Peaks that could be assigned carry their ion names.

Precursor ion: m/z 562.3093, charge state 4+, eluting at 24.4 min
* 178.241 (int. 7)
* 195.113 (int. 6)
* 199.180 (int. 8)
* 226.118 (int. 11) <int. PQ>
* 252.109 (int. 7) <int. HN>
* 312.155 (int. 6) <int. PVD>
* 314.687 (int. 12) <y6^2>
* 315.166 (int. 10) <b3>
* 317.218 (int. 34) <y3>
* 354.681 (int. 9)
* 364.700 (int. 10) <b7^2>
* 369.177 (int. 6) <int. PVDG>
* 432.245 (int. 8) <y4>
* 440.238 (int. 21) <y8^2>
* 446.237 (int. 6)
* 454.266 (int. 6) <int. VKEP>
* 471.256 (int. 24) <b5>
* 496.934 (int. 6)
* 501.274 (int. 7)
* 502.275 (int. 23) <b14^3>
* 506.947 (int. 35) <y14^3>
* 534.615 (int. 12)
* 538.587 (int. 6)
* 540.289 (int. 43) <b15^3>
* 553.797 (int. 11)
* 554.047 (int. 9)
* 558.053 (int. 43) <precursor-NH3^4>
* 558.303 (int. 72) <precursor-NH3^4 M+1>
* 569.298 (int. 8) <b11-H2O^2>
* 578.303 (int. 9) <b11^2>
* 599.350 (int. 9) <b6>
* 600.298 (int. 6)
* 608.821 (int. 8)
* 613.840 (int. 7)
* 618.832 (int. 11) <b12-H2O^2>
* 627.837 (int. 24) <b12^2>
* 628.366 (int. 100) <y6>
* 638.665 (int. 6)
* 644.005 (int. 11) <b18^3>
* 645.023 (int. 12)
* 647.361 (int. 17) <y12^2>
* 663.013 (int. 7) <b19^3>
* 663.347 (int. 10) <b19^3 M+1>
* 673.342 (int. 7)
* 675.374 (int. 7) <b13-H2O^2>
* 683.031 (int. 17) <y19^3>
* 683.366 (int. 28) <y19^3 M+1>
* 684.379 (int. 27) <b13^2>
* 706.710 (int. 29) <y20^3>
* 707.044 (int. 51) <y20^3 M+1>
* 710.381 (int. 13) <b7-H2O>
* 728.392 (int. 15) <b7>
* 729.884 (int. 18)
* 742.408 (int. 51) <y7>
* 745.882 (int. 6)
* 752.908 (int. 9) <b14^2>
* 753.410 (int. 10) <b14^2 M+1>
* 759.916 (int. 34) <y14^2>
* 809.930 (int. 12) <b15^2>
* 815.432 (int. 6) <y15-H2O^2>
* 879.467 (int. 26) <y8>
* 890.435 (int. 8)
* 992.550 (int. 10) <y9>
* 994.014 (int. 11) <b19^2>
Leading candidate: KADGVKEPQTTVIHNPVDGIK
Probability: 99%
Modifications: none
Theoretical neutral mass: 2245.2066 Da
Precursor mass error: +0.6 ppm
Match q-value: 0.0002
Source protein: Isoform 6 of Calcium/calmodulin-dependent protein kinase type II subunit beta (CAMK2B, Q13554-6)

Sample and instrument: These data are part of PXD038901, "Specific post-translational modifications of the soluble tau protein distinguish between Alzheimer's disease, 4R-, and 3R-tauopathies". Species: Homo sapiens. Sample details: material: post mortem brain cortex. Digest: trypsin. The peptide ions were fragmented by HCD; the mass spectrometer was Orbitrap Fusion Lumos.